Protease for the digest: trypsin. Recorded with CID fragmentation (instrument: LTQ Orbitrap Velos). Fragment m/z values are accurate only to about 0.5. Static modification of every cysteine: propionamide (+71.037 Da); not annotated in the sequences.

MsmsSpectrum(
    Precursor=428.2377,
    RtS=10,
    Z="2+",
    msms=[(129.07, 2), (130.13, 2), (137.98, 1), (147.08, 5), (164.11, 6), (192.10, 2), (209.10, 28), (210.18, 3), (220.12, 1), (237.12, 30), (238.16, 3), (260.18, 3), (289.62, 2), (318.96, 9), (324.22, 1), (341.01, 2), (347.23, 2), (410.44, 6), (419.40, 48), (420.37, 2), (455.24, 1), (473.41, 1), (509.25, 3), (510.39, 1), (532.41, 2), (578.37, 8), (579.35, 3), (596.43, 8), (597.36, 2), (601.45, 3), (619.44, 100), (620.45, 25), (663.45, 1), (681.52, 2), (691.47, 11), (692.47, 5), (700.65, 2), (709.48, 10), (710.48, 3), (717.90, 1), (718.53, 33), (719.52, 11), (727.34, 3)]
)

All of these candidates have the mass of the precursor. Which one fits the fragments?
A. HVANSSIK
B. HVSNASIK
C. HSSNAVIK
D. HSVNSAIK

The answer is B, HVSNASIK.

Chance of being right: 0.99
Fragment matches:
- 147.08: y1
- 209.10: a2
- 237.12: b2
- 260.18: y2
- 419.40: precursor-H2O^2+
- 509.25: b5
- 510.39: b5 iso1
- 532.41: y5
- 578.37: b6-H2O
- 596.43: b6
- 597.36: b6 iso1
- 601.45: y6-H2O
- 619.44: y6
- 620.45: y6 iso1
- 691.47: b7-H2O
- 709.48: b7
- 710.48: b7 iso1
- 718.53: y7
- 719.52: y7 iso1